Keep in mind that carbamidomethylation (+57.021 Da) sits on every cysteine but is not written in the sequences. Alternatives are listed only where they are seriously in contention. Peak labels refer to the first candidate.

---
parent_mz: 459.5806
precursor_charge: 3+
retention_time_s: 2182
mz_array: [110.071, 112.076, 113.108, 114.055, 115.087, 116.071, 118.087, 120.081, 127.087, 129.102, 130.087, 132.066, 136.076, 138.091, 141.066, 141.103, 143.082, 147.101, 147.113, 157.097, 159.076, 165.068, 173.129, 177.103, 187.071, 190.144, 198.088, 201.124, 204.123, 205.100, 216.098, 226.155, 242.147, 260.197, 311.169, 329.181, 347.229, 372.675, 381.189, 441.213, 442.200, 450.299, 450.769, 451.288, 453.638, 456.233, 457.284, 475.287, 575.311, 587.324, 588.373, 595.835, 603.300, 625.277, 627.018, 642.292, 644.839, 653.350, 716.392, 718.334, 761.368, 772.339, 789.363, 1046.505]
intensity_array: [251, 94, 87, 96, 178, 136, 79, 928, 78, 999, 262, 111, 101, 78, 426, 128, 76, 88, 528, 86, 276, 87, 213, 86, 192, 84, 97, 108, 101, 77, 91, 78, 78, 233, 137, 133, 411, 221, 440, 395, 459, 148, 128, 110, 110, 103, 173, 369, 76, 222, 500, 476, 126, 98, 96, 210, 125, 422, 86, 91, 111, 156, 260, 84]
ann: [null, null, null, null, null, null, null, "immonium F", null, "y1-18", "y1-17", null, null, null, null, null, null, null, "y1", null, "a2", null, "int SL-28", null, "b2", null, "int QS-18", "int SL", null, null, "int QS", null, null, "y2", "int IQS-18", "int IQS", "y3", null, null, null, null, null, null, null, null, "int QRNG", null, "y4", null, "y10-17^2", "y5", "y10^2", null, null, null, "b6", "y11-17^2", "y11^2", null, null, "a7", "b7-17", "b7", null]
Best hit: ADQRNGFIQSLK 0.99
Modifications: none; Elemental formula: C59H97N19O19; Theoretical neutral mass: 1375.7208 Da; Precursor mass error: -0.6 ppm; Intensity explained: 58%; Bonds covered: 8 of 11; Protein: Immunoglobulin G-binding protein A (spa, P38507); Species: Staphylococcus aureus

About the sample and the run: The sample analysed here came from Homo sapiens. Recorded for this sample: strain: BT245; material: cells; genotype: H3K27M knockout (mutant H3F3A allele disrupted); health: diffuse midline glioma, H3K27-altered; treatment: untreated; medium: tumour stem medium; extract: HLA class I immunoprecipitation (W6/32). Was there a digestion step? No, the peptides were measured without protease treatment. Spectra were recorded on Orbitrap Exploris 480 using HCD fragmentation.